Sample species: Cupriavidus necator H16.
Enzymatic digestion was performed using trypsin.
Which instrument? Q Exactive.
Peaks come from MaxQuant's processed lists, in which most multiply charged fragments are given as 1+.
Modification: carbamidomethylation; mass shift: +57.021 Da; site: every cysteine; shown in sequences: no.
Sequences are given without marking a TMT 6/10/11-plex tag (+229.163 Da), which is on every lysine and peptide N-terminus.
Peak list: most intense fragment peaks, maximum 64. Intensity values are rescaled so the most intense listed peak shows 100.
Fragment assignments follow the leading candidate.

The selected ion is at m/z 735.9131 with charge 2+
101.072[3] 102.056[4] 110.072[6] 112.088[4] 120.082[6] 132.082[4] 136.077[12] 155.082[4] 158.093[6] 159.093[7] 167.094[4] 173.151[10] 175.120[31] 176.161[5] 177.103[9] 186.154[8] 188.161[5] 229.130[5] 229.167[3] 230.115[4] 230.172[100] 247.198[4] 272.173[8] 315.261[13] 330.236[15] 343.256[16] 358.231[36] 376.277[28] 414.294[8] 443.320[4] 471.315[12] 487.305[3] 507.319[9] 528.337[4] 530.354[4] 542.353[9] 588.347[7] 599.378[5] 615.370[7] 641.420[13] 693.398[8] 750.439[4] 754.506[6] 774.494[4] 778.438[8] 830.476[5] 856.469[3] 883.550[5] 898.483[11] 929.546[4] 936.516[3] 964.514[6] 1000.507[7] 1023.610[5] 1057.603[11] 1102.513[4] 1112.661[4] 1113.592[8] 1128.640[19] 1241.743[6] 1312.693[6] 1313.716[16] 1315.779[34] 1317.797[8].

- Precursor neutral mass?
  M = (m/z − 1.00728) × 2 = 1469.812 Da.

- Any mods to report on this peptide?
  None to report.

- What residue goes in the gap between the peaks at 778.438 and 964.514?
  The spacing of 186.076 matches tryptophan (W), whose residue mass is 186.079.

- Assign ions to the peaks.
  376.277 (y1 +K), 507.319 (y2 +M), 693.398 (y3 +W), 856.469 (y4 +Y), 1113.592 (y7 +IGS), 358.231 (b1 +Q), 471.315 (b2 +I), 528.337 (b3 +G), 615.370 (b4 +S), 778.438 (b5 +Y), 964.514 (b6 +W), 330.236 (a1), 443.320 (a2), 750.439 (a5), 936.516 (a6), 101.072 (immonium Q), 136.077 (immonium Y), 159.093 (immonium W), 230.172 (tag ion)

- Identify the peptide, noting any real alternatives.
  QIGSYWMK
Estimated probability: 0.99

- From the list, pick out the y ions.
  y1, y2, y3, y4 and y7.

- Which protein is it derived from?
  EF-hand domain-containing protein (H16_B1628, Q0K0R1), residues 99 to 106.

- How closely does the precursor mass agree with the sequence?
  That is an error of +0.7 ppm, since the calculated m/z is 735.9126.